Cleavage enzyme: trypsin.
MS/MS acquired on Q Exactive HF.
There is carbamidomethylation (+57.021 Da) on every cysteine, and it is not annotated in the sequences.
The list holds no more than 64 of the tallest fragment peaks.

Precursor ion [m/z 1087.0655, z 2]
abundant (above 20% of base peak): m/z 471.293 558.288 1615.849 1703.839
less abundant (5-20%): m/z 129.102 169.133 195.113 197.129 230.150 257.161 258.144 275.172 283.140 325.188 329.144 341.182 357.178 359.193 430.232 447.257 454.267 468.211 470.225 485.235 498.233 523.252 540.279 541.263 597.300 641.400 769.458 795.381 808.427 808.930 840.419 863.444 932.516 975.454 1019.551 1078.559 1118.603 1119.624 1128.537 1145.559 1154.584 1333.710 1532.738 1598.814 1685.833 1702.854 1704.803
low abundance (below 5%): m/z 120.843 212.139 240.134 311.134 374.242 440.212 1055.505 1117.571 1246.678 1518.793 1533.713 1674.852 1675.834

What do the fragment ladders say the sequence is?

Charge 2+ and m/z 1087.0655 put the neutral mass of the precursor at 2172.116 Da.

y series, reading in from the C-terminus, initial value water plus a proton (19.018):
y2 275.172: +256.154 = a gap, perhaps K + Q
y3 374.242: +99.070 = V
y4 471.293: +97.051 = P
y6 641.400: +170.107 = a gap, perhaps A + V, or G + L/I
y7 769.458: +128.058 = Q
y8 932.516: +163.058 = Y
y9 1019.551: +87.035 = S
y11 1246.678: +227.127 = a gap, perhaps A + R, or L/I + N, or Q + V
y12 1333.710: +87.032 = S
y14 1518.793: +185.083 = a gap, perhaps A + N, or G + Q
y15 1615.849: +97.056 = P
Spacing between the final y ion and MH+: 557.27 = a gap that this step does not resolve

With a proton (1.007) as the starting point, the b ladder from the N-terminus reads:
b2 230.150: +229.143 = a gap, perhaps K + T
b3 359.193: +129.043 = E
b4 430.232: +71.039 = A
b5 558.288: +128.056 = Q
b? 840.419: +282.131 = a gap that this step does not resolve
b? 1055.505: +215.086 = a gap, perhaps N + T, or Q + S
b? 1154.584: +99.079 = V
b? 1532.738: +378.154 = a gap that this step does not resolve
b? 1702.854: +170.116 = a gap, perhaps A + V, or G + L/I

Between the cleavages of b 1055.505 and y 1246.678, by the precursor mass: 128.05 = Q

From these steps alone: [229.143 Da]EAQP[185.083 Da]SQVSYQ[170.116 Da]PV[256.154 Da].

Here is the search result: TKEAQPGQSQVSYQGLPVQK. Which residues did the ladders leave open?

TK weighs 229.143, for the gap of 229.143.
GQ weighs 185.080, for the gap of 185.083.
GL weighs 170.106, for the gap of 170.116.
QK weighs 256.154, for the gap of 256.154.
The peptide's calculated mass is 2172.117 Da.

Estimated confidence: 99%
Peak assignments: 129.102 y1-H2O+, 169.133 internal PV-CO, 197.129 internal PV, 212.139 b2-H2O+, 230.150 b2+, 257.161 y2-H2O+, 258.144 y2-NH3+, 275.172 y2+, 283.140 internal QPG, 311.134 internal EAQ-H2O, 325.188 internal PVQ, 329.144 internal EAQ, 341.182 b3-H2O+, 359.193 b3+, 374.242 y3+, 430.232 b4+, 454.267 y4-NH3+, 471.293 y4+, 498.233 internal PGQSQ, 540.279 b5-H2O+, 541.263 b5-NH3+, 558.288 b5+, 597.300 internal PGQSQV, 641.400 y6+, 769.458 y7+, 795.381 b15++, 808.427 y15++, 808.930 y15++ M+1, 840.419 b8+, 863.444 y16-H2O++, 932.516 y8+, 1019.551 y9+, 1055.505 b10+, 1078.559 parent-NH3++, 1154.584 b11+, 1246.678 y11+, 1333.710 y12+, 1518.793 y14+, 1532.738 b14+, 1598.814 y15-NH3+, 1615.849 y15+, 1674.852 a16+, 1702.854 b16+